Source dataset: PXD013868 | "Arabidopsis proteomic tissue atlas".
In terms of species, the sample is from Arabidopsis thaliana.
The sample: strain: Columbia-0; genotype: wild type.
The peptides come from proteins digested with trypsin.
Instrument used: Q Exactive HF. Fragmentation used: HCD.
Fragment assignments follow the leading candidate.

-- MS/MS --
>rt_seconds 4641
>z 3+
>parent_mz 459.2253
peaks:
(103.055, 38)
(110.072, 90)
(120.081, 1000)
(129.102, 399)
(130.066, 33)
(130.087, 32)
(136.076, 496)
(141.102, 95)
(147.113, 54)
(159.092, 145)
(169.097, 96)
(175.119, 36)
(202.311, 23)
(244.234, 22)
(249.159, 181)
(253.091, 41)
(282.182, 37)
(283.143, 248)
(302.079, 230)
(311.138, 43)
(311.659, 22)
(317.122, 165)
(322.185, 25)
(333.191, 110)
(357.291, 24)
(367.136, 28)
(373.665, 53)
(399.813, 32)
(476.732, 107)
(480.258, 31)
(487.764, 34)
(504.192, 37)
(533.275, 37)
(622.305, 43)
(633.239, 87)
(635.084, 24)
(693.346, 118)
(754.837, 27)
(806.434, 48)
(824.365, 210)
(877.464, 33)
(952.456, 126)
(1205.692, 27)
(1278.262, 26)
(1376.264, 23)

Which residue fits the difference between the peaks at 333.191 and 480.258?
Measured gap 147.067 versus residue mass 147.068: a match to phenylalanine (F).

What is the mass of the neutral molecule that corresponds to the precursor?
With 1.00728 as the proton mass, (m/z − 1.00728) × 3 = 1374.654 Da.

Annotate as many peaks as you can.
147.113 = y1+, 333.191 = y2+, 480.258 = y3+, 824.365 = y6+, 952.456 = y7+, 476.732 = y7++, 533.275 = y8++, 311.138 = b2+, 129.102 = y1-H2O+, 130.087 = y1-NH3+, 283.143 = a2+, 120.081 = imm F, 136.076 = imm Y, 159.092 = imm W

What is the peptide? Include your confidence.
#1 FYIKDDNFWK (confidence 0.99)
Further peaks fit a co-eluting peptide: DHNHELLPALAYHFR/4 at m/z 458.99, with 175.119 = y1+, 253.091 = b2+, 367.136 = b3+, 633.239 = b5+, 693.346 = y5+, 806.434 = y6+